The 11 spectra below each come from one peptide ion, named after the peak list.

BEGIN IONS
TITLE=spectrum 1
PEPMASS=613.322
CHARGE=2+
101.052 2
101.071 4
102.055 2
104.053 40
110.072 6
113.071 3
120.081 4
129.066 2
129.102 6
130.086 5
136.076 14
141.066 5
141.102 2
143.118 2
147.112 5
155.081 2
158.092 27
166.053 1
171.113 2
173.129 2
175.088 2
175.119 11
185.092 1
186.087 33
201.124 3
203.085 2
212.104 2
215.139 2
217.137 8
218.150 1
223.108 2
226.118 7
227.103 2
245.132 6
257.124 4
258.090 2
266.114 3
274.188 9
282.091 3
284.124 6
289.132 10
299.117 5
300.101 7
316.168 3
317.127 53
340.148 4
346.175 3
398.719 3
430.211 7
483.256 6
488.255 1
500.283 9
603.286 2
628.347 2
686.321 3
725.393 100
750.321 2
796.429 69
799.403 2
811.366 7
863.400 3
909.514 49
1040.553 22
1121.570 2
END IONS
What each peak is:
101.071 Imm-Q
102.055 Imm-E
104.053 Imm-M
158.092 a2
175.088 AM-CO internal
175.119 y1
186.087 b2
203.085 AM internal
217.137 MI-CO internal
226.118 PQ internal
227.103 PE internal
245.132 MI internal
274.188 y2
289.132 a3
299.117 b3-H2O
300.101 b3-NH3
316.168 AMI internal
317.127 b3
398.719 y7^2
430.211 b4
483.256 y4-NH3
500.283 y4
628.347 y5
725.393 y6
796.429 y7
909.514 y8
1040.553 y9
First choice: NAMIAPQPEVR
How sure: almost certain

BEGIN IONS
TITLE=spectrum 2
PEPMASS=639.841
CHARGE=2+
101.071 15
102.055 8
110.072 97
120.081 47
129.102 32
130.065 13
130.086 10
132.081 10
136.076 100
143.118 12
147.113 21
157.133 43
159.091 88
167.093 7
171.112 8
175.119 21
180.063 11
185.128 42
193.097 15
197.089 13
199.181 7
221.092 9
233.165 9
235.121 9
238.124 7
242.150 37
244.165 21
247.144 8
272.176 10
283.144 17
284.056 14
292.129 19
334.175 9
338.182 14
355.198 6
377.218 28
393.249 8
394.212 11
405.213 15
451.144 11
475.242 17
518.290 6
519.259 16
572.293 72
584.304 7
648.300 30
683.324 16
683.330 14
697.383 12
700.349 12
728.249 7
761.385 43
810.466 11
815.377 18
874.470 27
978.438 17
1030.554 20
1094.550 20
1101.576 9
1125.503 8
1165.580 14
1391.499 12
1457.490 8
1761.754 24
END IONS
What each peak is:
101.071 Imm-Q
102.055 Imm-E
129.102 y1-H2O
130.086 y1-NH3
136.076 Imm-Y
147.113 y1
157.133 a2
185.128 b2
242.150 b3
244.165 y2
292.129 AGY internal
334.175 GYL internal
355.198 y3-NH3
377.218 a4
405.213 b4
519.259 y4
584.304 y5-CH4SO
648.300 y5
697.383 y6-CH4SO
761.385 y6
810.466 y7-CH4SO
874.470 y7
1030.554 y9-CH4SO
1094.550 y9
1165.580 y10
First choice: IAGYLIEM(ox)QPK
How sure: almost certain

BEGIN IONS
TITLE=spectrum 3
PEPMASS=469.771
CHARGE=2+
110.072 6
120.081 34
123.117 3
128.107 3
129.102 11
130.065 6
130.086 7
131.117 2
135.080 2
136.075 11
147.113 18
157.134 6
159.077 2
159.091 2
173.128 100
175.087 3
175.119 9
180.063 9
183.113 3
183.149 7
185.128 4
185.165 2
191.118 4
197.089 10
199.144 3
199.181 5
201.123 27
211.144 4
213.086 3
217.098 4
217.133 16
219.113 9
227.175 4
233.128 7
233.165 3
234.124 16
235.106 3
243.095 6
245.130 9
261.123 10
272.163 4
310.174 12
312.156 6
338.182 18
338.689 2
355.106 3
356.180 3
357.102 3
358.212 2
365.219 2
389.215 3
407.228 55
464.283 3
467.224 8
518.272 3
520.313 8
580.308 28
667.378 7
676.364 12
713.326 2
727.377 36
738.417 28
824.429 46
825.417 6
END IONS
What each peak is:
120.081 Imm-F
129.102 y1-H2O
130.086 y1-NH3
136.075 Imm-Y
147.113 y1
157.134 LA-CO internal
173.128 a2
183.113 b2-H2O
183.149 LP-CO internal
185.128 LA internal
191.118 AF-CO internal
201.123 b2
211.144 LP internal
219.113 AF internal
233.128 PY-CO internal
261.123 PY internal
272.163 b3
310.174 y2
358.212 FLP internal
389.215 y3-H2O
407.228 y3
520.313 y4
667.378 y5
738.417 y6
First choice: SLAFLPYK
How sure: almost certain

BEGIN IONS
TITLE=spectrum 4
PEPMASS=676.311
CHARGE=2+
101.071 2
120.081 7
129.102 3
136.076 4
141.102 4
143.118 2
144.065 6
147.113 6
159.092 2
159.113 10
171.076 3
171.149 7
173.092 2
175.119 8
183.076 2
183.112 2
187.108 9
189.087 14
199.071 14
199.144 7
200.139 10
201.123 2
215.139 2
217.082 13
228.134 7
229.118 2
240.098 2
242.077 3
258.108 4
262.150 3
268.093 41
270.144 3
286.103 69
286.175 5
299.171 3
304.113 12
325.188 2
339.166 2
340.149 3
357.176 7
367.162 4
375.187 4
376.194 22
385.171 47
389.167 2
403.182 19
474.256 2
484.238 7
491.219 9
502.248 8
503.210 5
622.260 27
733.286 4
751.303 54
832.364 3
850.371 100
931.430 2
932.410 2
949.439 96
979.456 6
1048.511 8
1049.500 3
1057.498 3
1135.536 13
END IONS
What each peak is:
159.113 SV-CO internal
171.149 VV-CO internal
175.119 y1
187.108 SV internal
189.087 a2
199.071 b2-H2O
199.144 VV internal
201.123 VE-CO internal
217.082 b2
229.118 VE internal
262.150 y2
286.103 b3-H2O
286.175 SVV internal
304.113 b3
375.187 a4
376.194 y3
385.171 b4-H2O
403.182 b4
474.256 a5
484.238 b5-H2O
491.219 y4
502.248 b5
622.260 y5
733.286 y6-H2O
751.303 y6
832.364 y7-H2O
850.371 y7
931.430 y8-H2O
932.410 y8-NH3
949.439 y8
1048.511 y9
1135.536 y10
First choice: DTSVVVEMDNSR
How sure: almost certain

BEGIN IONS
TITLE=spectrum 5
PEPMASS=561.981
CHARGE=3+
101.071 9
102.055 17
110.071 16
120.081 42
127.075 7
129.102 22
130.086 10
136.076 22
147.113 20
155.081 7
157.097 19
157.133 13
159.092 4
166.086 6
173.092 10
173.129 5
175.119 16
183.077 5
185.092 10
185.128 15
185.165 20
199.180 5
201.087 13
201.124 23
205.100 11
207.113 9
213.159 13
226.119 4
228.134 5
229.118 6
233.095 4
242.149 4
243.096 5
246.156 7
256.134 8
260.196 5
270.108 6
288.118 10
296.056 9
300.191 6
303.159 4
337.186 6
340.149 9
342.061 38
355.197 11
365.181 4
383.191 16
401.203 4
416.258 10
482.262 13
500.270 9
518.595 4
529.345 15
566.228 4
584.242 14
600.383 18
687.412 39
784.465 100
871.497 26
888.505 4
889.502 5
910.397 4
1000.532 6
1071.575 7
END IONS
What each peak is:
101.071 Imm-Q
102.055 a1
157.097 SP-CO internal
157.133 IA-CO internal
173.092 a2
173.129 SL-CO internal
175.119 y1
183.077 b2-H2O
185.092 SP internal
185.128 IA internal
185.165 LV-CO internal
201.087 b2
201.124 SL internal
213.159 LV internal
242.149 LQ internal
270.108 b3-H2O
288.118 b3
300.191 SLV internal
383.191 b4-H2O
401.203 b4
416.258 y3
482.262 b5-H2O
500.270 b5
529.345 y4
600.383 y5
687.412 y6
784.465 y7
871.497 y8
1000.532 y9
1071.575 y10
First choice: EASLVIAESPSALQLR
How sure: almost certain

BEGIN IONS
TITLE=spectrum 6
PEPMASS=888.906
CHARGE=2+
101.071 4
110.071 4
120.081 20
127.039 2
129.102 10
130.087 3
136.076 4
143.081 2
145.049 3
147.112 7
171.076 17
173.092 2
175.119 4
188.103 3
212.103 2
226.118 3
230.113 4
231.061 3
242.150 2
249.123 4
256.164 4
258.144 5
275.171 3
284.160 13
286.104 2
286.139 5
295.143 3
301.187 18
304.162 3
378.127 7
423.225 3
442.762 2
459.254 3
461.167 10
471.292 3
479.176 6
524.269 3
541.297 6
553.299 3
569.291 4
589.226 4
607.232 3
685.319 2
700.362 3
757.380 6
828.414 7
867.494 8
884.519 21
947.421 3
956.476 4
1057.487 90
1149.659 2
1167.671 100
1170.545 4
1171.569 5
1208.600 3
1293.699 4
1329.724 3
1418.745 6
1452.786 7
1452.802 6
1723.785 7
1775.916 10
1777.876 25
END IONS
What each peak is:
101.071 Imm-Q
120.081 Imm-F
175.119 y1
231.061 b2
286.139 EGV internal
304.162 y2
378.127 b3
461.167 b4-H2O
479.176 b4
589.226 b5-H2O
607.232 b5
1057.487 y10
First choice: DDFTQIPEGVNGAEER
How sure: highly likely

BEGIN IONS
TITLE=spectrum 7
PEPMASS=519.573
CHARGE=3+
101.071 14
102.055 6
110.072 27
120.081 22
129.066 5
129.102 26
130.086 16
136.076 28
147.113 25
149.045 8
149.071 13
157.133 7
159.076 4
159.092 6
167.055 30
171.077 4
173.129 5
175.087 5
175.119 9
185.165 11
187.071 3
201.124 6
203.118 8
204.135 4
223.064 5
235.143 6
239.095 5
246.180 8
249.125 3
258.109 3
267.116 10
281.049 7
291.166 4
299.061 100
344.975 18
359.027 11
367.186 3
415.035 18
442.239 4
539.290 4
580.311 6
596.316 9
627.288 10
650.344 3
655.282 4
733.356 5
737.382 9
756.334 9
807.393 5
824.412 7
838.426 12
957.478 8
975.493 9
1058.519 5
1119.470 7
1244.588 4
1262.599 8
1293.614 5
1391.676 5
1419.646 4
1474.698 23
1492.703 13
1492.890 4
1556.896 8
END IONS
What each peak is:
101.071 Imm-Q
102.055 Imm-E
110.072 Imm-H
120.081 Imm-F
129.102 y1-H2O
130.086 y1-NH3
147.113 y1
246.180 y2
267.116 a2
650.344 y5
655.282 b6-CH4SO
737.382 y6
756.334 b7-CH4SO
838.426 y7
957.478 y8-H2O
975.493 y8
1058.519 y9-H2O
1119.470 b10-CH4SO
1244.588 y11-H2O
1262.599 y11
1391.676 y12-H2O
First choice: M(ox)FDATHTSFEQVK
How sure: almost certain

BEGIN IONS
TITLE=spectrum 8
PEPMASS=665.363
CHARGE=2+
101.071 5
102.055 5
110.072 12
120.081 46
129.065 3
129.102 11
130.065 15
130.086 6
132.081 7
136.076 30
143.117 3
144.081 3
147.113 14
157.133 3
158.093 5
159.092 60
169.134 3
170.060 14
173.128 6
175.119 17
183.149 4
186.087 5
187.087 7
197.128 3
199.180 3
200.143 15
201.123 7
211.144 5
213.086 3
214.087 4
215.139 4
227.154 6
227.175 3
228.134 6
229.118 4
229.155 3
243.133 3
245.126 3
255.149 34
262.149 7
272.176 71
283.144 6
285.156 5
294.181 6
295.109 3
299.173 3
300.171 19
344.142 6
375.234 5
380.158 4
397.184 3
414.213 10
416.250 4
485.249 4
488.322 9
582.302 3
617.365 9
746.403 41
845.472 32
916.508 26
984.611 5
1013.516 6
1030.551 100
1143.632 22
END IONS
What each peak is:
102.055 Imm-E
158.093 y1-NH3
159.092 Imm-W
173.128 LS-CO internal
175.119 y1
186.087 NA internal
199.180 LL-CO internal
201.123 LS internal
215.139 EL-CO internal
227.175 LL internal
228.134 LN internal
229.118 VE internal
243.133 EL internal
245.126 y2-NH3
262.149 y2
272.176 a2
285.156 NAV internal
299.173 LNA internal
300.171 b2
375.234 y3
397.184 b3-NH3
414.213 b3
485.249 b4
488.322 y4
617.365 y5
746.403 y6
845.472 y7
916.508 y8
1013.516 y9-NH3
1030.551 y9
1143.632 y10
First choice: WLNAVEELLSR
How sure: almost certain

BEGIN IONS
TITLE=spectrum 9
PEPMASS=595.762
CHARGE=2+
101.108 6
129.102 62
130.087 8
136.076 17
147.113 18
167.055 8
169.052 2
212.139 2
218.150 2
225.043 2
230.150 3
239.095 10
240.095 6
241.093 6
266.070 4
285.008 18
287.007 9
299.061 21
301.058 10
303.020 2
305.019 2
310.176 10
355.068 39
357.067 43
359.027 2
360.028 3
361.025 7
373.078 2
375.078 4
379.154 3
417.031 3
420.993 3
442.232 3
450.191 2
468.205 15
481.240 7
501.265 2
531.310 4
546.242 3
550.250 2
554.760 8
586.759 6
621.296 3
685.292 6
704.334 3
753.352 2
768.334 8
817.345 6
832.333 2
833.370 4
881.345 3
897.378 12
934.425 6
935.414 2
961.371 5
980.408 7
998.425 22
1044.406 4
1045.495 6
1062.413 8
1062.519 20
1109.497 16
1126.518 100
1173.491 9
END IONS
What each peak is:
101.108 a1
129.102 y1-H2O
130.087 y1-NH3
136.076 Imm-Y
147.113 y1
212.139 b2-H2O
230.150 b2
310.176 y2
442.232 b4-CH4SO
481.240 y4
586.759 prec-H2O^2
621.296 y6-CH4SO
685.292 y6
768.334 y7-CH4SO
817.345 b8-CH4SO
832.333 y7
881.345 b8
897.378 y8-CH4SO
961.371 y8
980.408 b9-CH4SO
998.425 y9-CH4SO
1044.406 b9
1062.413 y9
First choice: KTEM(ox)GM(ox)GNYK
How sure: almost certain

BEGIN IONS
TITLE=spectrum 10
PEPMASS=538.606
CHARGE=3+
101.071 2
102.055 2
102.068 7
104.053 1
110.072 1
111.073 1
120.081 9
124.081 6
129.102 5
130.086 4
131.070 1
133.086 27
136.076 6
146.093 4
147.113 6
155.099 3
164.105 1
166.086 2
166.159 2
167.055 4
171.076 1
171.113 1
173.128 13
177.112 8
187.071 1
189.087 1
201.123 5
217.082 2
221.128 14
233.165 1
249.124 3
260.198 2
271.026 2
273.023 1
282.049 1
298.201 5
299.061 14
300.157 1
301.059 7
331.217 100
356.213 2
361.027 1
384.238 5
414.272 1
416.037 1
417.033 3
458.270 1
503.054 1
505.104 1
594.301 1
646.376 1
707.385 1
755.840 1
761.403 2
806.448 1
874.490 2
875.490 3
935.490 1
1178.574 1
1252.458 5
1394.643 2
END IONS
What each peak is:
102.055 Imm-E
104.053 Imm-M
110.072 Imm-H
120.081 Imm-F
129.102 y1-H2O
130.086 y1-NH3
136.076 Imm-Y
147.113 y1
221.128 a2
249.124 b2
594.301 y4
707.385 y5
806.448 y6
935.490 y7
1178.574 y9-NH3
First choice: TFIGEMEVLHYFK
How sure: almost certain

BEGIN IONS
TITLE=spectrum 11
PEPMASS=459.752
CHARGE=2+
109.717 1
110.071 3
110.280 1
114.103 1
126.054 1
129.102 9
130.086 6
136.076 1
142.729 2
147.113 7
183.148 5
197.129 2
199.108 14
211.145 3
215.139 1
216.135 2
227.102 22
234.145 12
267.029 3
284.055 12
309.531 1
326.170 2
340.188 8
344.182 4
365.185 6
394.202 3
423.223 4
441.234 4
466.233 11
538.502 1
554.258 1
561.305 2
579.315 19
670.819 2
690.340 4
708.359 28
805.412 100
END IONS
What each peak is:
129.102 y1-H2O
130.086 y1-NH3
147.113 y1
183.148 a2
197.129 IT-H2O internal
199.108 PE-CO internal
211.145 b2
215.139 IT internal
216.135 y2-H2O
227.102 PE internal
234.145 y2
326.170 EIT-H2O internal
340.188 b3
344.182 EIT internal
365.185 y3
394.202 y7-H2O^2
441.234 PEIT internal
466.233 y4
561.305 y5-H2O
579.315 y5
708.359 y6
805.412 y7
First choice: IPEITMSK
How sure: almost certain

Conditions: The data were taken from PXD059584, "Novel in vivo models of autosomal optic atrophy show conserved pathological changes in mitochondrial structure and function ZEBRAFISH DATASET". Sampled organism(s): Danio rerio. The protein sample was treated with trypsin for digestion. Spectra from Q Exactive. Peaks come from MaxQuant's processed lists, in which most multiply charged fragments are given as 1+.